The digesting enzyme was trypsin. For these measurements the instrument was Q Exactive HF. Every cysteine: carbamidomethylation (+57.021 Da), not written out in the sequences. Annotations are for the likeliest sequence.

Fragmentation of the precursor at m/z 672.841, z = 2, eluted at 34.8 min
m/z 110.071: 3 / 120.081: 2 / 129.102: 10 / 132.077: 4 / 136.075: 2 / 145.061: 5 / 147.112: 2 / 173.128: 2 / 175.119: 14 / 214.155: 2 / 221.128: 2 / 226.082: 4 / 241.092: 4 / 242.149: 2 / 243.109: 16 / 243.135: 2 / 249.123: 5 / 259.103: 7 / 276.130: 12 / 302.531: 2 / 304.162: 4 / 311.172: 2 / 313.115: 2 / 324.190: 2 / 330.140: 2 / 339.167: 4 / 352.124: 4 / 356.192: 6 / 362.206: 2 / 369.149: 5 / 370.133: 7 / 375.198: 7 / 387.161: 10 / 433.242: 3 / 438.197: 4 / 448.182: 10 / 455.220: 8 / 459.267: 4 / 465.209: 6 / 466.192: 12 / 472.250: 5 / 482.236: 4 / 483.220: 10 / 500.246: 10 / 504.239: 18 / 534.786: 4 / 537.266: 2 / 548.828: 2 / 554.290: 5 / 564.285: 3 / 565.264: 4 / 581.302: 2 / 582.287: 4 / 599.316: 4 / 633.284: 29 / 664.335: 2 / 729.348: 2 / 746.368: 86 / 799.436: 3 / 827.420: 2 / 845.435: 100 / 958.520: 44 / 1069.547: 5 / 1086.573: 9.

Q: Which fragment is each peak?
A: 175.119 = y1 +R; 304.162 = y2 +E; 375.198 = y3 +A; 504.239 = y4 +E; 845.435 = y7 +LLD; 958.520 = y8 +L; 1086.573 = y9 +Q; 145.061 = b2 +GS; 259.103 = b3 +N; 387.161 = b4 +Q; 500.246 = b5 +L; 827.420 = y7-H2O; 1069.547 = y9-NH3; 534.786 = y9-H2O^2; 241.092 = b3-H2O; 369.149 = b4-H2O; 370.133 = b4-NH3; 482.236 = b5-H2O; 483.220 = b5-NH3; 472.250 = a5; 214.155 = int(QL-CO); 242.149 = int(QL); 243.109 = int(NQ); 330.140 = int(SNQ); 356.192 = int(NQL)

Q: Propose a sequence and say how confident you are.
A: GSNQLLLDEAER - 99%